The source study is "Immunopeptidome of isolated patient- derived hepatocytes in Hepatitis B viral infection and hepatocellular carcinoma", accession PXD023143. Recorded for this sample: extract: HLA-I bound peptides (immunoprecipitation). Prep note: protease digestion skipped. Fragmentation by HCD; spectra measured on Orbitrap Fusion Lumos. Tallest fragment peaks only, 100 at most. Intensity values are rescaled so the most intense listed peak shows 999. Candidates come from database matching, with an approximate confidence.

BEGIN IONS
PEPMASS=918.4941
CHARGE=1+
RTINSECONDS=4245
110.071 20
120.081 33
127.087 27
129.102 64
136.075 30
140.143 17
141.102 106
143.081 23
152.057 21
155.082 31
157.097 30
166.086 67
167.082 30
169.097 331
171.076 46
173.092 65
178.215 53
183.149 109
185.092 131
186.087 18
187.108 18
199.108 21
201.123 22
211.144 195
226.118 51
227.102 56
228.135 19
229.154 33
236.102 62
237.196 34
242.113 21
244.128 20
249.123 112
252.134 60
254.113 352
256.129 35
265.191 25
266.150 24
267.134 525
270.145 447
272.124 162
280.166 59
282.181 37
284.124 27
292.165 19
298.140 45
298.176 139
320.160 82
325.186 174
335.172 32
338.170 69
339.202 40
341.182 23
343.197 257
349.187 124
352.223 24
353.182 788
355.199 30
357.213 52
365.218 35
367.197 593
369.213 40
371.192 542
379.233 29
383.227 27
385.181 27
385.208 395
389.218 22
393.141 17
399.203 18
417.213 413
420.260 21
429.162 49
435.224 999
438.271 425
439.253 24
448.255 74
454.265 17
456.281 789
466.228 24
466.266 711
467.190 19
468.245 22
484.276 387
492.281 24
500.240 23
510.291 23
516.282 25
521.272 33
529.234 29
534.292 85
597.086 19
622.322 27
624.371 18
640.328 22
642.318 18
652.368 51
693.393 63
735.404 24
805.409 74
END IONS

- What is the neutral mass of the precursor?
  Result 917.487 Da; calc: (m/z − 1.00728) × 1.

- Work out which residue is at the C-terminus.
  Phenylalanine (F).

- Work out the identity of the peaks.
  120.081 [imm F]; 141.102 [int. PA-28]; 155.082 [int. AT-18]; 157.097 [int. PS-28]; 166.086 [y1]; 167.082 [int. PS-18]; 169.097 [int. PA]; 173.092 [int. AT]; 183.149 [a2]; 185.092 [int. PS]; 187.108 [int. SV]; 211.144 [b2]; 249.123 [y2-18]; 252.134 [int. PAT-18]; 254.113 [int. PSS-18]; 267.134 [y2]; 270.145 [int. PAT]; 272.124 [int. PSS]; 298.176 [b3]; 320.160 [y3-18]; 338.170 [y3]; 355.199 [int. SVPA]; 357.213 [a4]; 367.197 [b4-18]; 369.213 [int. VPAT]; 371.192 [int. PSSV]; 385.208 [b4]; 417.213 [y4-18]; 435.224 [y4]; 456.281 [a5]; 466.266 [b5-18]; 468.245 [int. PSSVP]; 484.276 [b5]; 516.282 [y5-18]; 534.292 [y5]; 624.371 [a7]; 652.368 [b7]; 735.404 [b8-18]; 805.409 [y8]

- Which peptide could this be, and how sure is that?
  IPSSVPATF
Confidence: 99%
Runners-up: nothing close